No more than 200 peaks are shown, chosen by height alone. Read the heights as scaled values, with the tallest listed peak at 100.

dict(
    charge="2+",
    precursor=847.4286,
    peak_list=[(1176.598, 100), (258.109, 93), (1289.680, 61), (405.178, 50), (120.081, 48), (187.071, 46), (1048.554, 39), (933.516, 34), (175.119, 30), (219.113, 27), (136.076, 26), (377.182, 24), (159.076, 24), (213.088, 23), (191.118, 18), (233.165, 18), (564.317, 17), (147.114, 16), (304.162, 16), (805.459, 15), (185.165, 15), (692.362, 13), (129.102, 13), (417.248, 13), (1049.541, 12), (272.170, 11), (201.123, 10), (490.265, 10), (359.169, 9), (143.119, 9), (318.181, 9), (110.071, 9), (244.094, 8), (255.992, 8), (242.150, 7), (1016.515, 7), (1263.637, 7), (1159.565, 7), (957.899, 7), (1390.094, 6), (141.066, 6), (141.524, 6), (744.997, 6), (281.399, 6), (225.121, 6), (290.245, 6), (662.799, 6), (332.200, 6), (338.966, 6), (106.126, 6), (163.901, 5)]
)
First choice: N[Deamidated]AAFIQDQLQFLER
Match confidence: 98%
Formula: C76H116N20O24 | Theoretical neutral mass: 1692.8471 Da | Precursor error: -2.6 ppm | Explained intensity: 70% | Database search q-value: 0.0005 | Protein match: Putative cysteine ligase BshC (bshC, P55342) | Organism: Bacillus subtilis | Stretches of unproven order: N1-A2, L9-Q10
Peak annotations: 1176.598 -> y9, 258.109 -> b3, 1289.680 -> y10, 405.178 -> b4, 120.081 -> imm. F, 187.071 -> b2, 1048.554 -> y8, 933.516 -> y7, 175.119 -> y1, 219.113 -> AF internal, 377.182 -> a4, 159.076 -> a2, 191.118 -> AF-CO internal, 564.317 -> y4, 304.162 -> y2, 805.459 -> y6, 417.248 -> y3, 244.094 -> QD internal, 242.150 -> IQ internal, 1159.565 -> y9-NH3, 332.200 -> AFI internal

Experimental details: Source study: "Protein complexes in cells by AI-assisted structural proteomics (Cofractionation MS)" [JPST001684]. Origin (species): Bacillus subtilis subsp. subtilis str. 168. Protein digestion was performed with trypsin. Analysis was carried out on Q Exactive.